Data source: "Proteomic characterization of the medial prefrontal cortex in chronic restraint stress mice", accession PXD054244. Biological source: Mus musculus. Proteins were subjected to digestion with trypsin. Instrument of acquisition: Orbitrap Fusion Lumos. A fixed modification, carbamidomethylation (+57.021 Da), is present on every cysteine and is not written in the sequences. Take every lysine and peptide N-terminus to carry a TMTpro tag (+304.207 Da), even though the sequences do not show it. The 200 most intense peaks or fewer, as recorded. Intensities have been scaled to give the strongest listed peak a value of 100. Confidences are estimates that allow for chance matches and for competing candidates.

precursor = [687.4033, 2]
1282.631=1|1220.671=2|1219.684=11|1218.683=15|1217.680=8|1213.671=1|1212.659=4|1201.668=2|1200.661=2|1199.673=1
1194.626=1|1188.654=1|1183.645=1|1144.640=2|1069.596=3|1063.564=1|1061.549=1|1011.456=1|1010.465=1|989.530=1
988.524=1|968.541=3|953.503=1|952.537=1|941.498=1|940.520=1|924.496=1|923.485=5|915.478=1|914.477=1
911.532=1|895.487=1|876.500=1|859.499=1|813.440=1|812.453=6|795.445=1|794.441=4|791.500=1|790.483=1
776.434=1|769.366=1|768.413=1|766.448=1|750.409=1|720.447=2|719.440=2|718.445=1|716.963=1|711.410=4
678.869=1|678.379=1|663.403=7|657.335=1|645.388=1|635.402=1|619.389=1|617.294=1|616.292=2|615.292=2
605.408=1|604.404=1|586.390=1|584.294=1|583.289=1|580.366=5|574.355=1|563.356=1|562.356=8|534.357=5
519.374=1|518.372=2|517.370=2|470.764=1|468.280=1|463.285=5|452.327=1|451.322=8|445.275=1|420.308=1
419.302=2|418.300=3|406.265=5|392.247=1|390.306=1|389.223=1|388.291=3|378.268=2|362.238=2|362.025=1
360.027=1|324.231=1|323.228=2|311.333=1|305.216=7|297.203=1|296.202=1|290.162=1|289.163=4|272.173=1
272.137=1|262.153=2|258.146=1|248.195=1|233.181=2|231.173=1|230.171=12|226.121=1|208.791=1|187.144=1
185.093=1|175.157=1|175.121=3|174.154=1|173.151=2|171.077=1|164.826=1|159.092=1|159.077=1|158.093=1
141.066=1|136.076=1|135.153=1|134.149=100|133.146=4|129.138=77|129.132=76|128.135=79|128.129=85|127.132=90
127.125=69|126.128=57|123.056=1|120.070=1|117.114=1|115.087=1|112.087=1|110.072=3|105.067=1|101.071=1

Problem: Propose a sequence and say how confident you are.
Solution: TGVTMEK
Posterior probability: 99%
Close rivals: none found

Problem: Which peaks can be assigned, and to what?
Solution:
- y1+, 451.32
- y2+, 580.37
- y3+, 711.41
- y4+, 812.45
- y5+, 911.53
- y6+, 968.54
- b1+, 406.27
- b2+, 463.29
- b3+, 562.36
- b4+, 663.40
- b5+, 794.44
- b6+, 923.49
- b2-H2O+, 445.28
- b4-H2O+, 645.39
- b5-H2O+, 776.43
- a1+, 378.27
- a3+, 534.36
- a5+, 766.45
- a6+, 895.49
- internal-GVT, 258.15
- cleaved tag, 305.22
- tag reporter, 126.13
- tag reporter, 127.13
- tag reporter, 127.13
- tag reporter, 128.13
- tag reporter, 128.14
- tag reporter, 129.13
- tag reporter, 129.14
- tag reporter, 133.15
- tag reporter, 134.15
- tag reporter, 135.15
- y1+ 13C, 452.33
- b3+ 13C, 563.36
- b5+ 13C, 795.45
- b6+ 13C, 924.50

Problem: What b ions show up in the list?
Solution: b1, b2, b3, b4, b5 and b6.

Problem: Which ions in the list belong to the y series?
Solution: y1, y2, y3, y4, y5 and y6.

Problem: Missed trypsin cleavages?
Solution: None were missed.